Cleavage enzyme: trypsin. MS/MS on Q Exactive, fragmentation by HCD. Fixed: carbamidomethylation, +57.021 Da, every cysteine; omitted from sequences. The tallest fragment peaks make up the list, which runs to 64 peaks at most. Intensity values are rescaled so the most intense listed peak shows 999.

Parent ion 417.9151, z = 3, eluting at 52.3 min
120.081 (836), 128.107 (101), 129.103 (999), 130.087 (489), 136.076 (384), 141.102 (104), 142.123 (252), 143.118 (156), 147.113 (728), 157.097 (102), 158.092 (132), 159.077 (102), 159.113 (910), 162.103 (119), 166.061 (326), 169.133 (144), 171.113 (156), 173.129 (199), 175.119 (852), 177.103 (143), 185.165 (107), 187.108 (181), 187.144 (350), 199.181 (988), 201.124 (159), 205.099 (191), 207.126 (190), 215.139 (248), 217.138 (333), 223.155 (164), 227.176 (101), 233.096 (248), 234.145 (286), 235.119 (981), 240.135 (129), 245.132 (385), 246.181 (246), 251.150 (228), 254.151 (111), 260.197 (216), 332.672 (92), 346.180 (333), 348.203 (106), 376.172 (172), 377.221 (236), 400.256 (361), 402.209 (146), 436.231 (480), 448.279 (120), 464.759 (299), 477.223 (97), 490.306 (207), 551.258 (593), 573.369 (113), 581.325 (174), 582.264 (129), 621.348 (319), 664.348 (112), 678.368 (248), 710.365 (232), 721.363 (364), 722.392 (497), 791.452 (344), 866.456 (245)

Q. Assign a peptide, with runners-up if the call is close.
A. LIPHLTETLSK
Assignment confidence: 0.99

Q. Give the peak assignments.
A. 147.113 is y1+, 234.145 is y2+, 448.279 is y4+, 678.368 is y6+, 791.452 is y7+, 464.759 is y8++, 227.176 is b2+, 129.103 is y1-H2O+, 130.087 is y1-NH3+, 199.181 is a2+

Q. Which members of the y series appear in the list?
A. y1, y2, y4, y6, y7 and y8.

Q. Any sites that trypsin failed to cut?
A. Count: 0.